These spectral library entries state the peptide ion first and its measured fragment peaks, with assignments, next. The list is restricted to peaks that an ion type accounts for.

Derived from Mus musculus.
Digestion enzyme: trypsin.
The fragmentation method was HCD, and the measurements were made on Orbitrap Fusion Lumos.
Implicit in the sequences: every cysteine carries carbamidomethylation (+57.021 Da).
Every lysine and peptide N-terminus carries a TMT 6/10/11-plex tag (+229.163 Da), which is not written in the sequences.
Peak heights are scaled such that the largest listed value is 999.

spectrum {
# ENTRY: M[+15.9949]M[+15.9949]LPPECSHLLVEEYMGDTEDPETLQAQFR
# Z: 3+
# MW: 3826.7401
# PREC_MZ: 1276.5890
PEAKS
175.1187 (int. 38) y1
230.1699 (int. 26) whole tag
251.1496 (int. 18) internal HL
324.1552 (int. 32) internal PPE
338.1827 (int. 16) internal SHL
377.2061 (int. 15) b1
460.2430 (int. 40) b2-CH4SO
521.2838 (int. 32) y4
524.2399 (int. 22) b2
573.3267 (int. 135) b3-CH4SO
609.3305 (int. 38) a3
637.3250 (int. 106) b3
649.3415 (int. 26) y5
658.8040 (int. 118) y11-NH3^2
663.7958 (int. 69) b9-H2O^2
670.3824 (int. 16) b4-CH4SO
672.8010 (int. 137) b9^2
708.2767 (int. 28) internal PPECSH
729.3428 (int. 106) b10^2
734.3768 (int. 16) b4
762.4266 (int. 43) y6
785.8856 (int. 69) b11^2
835.4189 (int. 21) b12^2
863.4734 (int. 83) y7
896.4745 (int. 57) b6-CH4SO
899.9417 (int. 26) b13^2
960.4730 (int. 28) b6
964.4623 (int. 26) b14^2
974.5065 (int. 15) y8-H2O
992.5128 (int. 26) y8
1056.5037 (int. 69) b7-CH4SO
1071.5581 (int. 19) y9-H2O
1072.5438 (int. 40) y9-NH3
1089.5685 (int. 999) y9
1120.5044 (int. 30) b7
1143.5385 (int. 176) b8-CH4SO
1189.5247 (int. 37) b8-H2O
1204.5951 (int. 64) y10
1207.5348 (int. 109) b8
1280.5950 (int. 30) b9-CH4SO
1333.6322 (int. 18) y11
1434.6849 (int. 122) y12
1549.7178 (int. 18) y13
1606.7344 (int. 133) y14
1737.7733 (int. 80) y15
1900.8374 (int. 55) y16
}
Reliability: firm, 99%

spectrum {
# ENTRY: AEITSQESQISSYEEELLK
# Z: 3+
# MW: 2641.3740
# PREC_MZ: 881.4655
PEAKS
136.0754 (int. 162) Imm-Y
198.0870 (int. 46) internal SQ-H2O
201.1233 (int. 26) internal IS
216.0976 (int. 189) internal SQ
223.1074 (int. 62) internal SY-CO
230.1698 (int. 231) whole tag
241.0815 (int. 93) internal EE-H2O
251.1023 (int. 41) internal SY
258.1080 (int. 62) internal QE
259.0921 (int. 114) internal EE
265.1180 (int. 39) internal YE-CO
293.1131 (int. 85) internal YE
301.2070 (int. 52) b1
327.1298 (int. 70) internal SQE-H2O
345.1402 (int. 94) internal SQE
370.1243 (int. 35) internal EEE-H2O
376.2755 (int. 999) y1
380.1451 (int. 37) internal SYE
388.1351 (int. 72) internal EEE
402.2552 (int. 29) a2
422.1560 (int. 46) internal YEE
430.2491 (int. 218) b2
467.1771 (int. 31) internal SSYE
489.3596 (int. 799) y2
515.3387 (int. 62) a3
543.3337 (int. 478) b3
602.4436 (int. 382) y3
626.3705 (int. 103) b4-H2O
644.3813 (int. 723) b4
703.4175 (int. 33) a5
713.4027 (int. 150) b5-H2O
713.4757 (int. 52) y4-H2O
731.4131 (int. 410) b5
731.4862 (int. 316) y4
831.4769 (int. 102) a6
841.4611 (int. 167) b6-H2O
842.5177 (int. 67) y5-H2O
859.4716 (int. 621) b6
860.5286 (int. 406) y5
960.5186 (int. 92) a7
970.5029 (int. 27) b7-H2O
971.4868 (int. 38) b7-NH3
971.5607 (int. 97) y6-H2O
988.5137 (int. 640) b7
989.5707 (int. 399) y6
1047.5521 (int. 36) a8
1057.5361 (int. 209) b8-H2O
1075.5461 (int. 376) b8
1152.6339 (int. 212) y7
1175.6093 (int. 148) a9
1185.5934 (int. 246) b9-H2O
1203.6041 (int. 643) b9
1239.6659 (int. 201) y8
1288.6951 (int. 40) a10
1308.6874 (int. 62) y9-H2O
1316.6881 (int. 251) b10
1326.6975 (int. 448) y9
1385.7091 (int. 41) b11-H2O
1403.7214 (int. 88) b11
1439.7819 (int. 96) y10
1472.7421 (int. 86) b12-H2O
1490.7555 (int. 33) b12
}
Reliability: firm, 99%

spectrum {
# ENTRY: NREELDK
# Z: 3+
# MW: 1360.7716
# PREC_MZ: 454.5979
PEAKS
230.1702 (int. 723) whole tag
250.6608 (int. 101) b2^2
306.6686 (int. 37) b3-NH3^2
315.1823 (int. 68) b3^2
344.2130 (int. 108) b1
376.2758 (int. 999) y1
379.7035 (int. 228) b4^2
436.2454 (int. 83) b5^2
483.2877 (int. 239) b2-NH3
491.3028 (int. 891) y2
493.7591 (int. 535) b6^2
604.3865 (int. 286) y3
612.3297 (int. 330) b3-NH3
715.4187 (int. 48) y4-H2O
730.4012 (int. 33) a4
733.4293 (int. 109) y4
741.3726 (int. 377) b4-NH3
758.3983 (int. 53) b4
854.4606 (int. 35) b5-NH3
862.4702 (int. 79) y5
969.4813 (int. 80) b6-NH3
986.5079 (int. 109) b6
}
Reliability: firm, 99%

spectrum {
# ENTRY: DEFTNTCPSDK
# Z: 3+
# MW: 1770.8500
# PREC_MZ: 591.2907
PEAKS
120.0807 (int. 74) Imm-F
133.0429 (int. 120) Imm-C(cam)
157.0970 (int. 22) internal PS-CO
185.0919 (int. 18) internal PS
198.0872 (int. 54) internal TN-H2O
216.0978 (int. 44) internal TN
230.1700 (int. 177) whole tag
262.0856 (int. 11) internal TC
282.1082 (int. 10) internal PSD-H2O
300.1191 (int. 10) internal PSD
338.1975 (int. 102) y4^2
345.1973 (int. 77) b1
376.2758 (int. 333) y1
409.2074 (int. 14) y5-H2O^2
409.6982 (int. 18) y5-NH3^2
446.2451 (int. 43) a2
460.2219 (int. 62) y6-NH3^2
468.7349 (int. 27) y6^2
474.2397 (int. 288) b2
491.3027 (int. 154) y2
560.3244 (int. 30) y3-H2O
578.3347 (int. 364) y3
593.3132 (int. 80) a3
603.2971 (int. 22) b3-H2O
621.3081 (int. 393) b3
657.3767 (int. 51) y4-H2O
675.3872 (int. 999) y4
694.3608 (int. 62) a4
704.3451 (int. 144) b4-H2O
722.3555 (int. 334) b4
808.4032 (int. 65) a5
818.3886 (int. 53) b5-H2O
819.3757 (int. 11) b5-NH3
835.4169 (int. 56) y5
836.3983 (int. 363) b5
909.4507 (int. 76) a6
919.4351 (int. 180) b6-H2O
936.4615 (int. 17) y6
937.4457 (int. 112) b6
1069.4808 (int. 46) a7
1097.4753 (int. 25) b7
}
Reliability: firm, 99%

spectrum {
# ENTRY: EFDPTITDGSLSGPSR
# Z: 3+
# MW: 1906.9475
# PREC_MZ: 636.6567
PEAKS
120.0806 (int. 11) Imm-F
155.0813 (int. 14) internal GP
158.0921 (int. 13) y1-NH3
171.1127 (int. 18) internal PT-CO
173.0555 (int. 12) internal DG
175.1187 (int. 55) y1
181.0968 (int. 36) internal PT-H2O
185.0917 (int. 13) internal PS
187.1437 (int. 17) internal TI-CO
189.0865 (int. 12) internal TD-CO
199.1077 (int. 11) internal PT
215.1387 (int. 13) internal TI
217.0817 (int. 42) internal TD
230.1699 (int. 38) whole tag
242.0767 (int. 13) internal DGS-H2O
242.1132 (int. 18) internal SGP
245.1240 (int. 15) y2-NH3
260.0874 (int. 18) internal DGS
274.1031 (int. 18) internal TDG
331.2181 (int. 31) a1
342.1770 (int. 82) y3-NH3
359.2125 (int. 87) b1
399.1985 (int. 66) y4-NH3
416.2251 (int. 163) y4
478.2865 (int. 27) a2
485.2462 (int. 17) y5-H2O
486.2306 (int. 43) y5-NH3
503.2571 (int. 277) y5
506.2811 (int. 96) b2
599.3148 (int. 12) y6-NH3
603.2982 (int. 25) b3-H2O
616.3410 (int. 113) y6
621.3079 (int. 999) b3
703.3730 (int. 91) y7
718.3608 (int. 91) b4
742.3843 (int. 56) y8-H2O
743.3741 (int. 17) y8-NH3
760.3945 (int. 397) y8
775.3819 (int. 110) y15^2
791.4132 (int. 106) a5
801.3975 (int. 508) b5-H2O
819.4080 (int. 470) b5
857.4102 (int. 34) y9-H2O
858.3978 (int. 12) y9-NH3
875.4211 (int. 252) y9
904.4971 (int. 53) a6
914.4816 (int. 18) b6-H2O
932.4922 (int. 83) b6
958.4580 (int. 71) y10-H2O
976.4686 (int. 340) y10
1033.5392 (int. 14) b7
1071.5410 (int. 16) y11-H2O
1089.5526 (int. 56) y11
1148.5690 (int. 14) b8
1274.6093 (int. 42) b10-H2O
}
Reliability: firm, 99%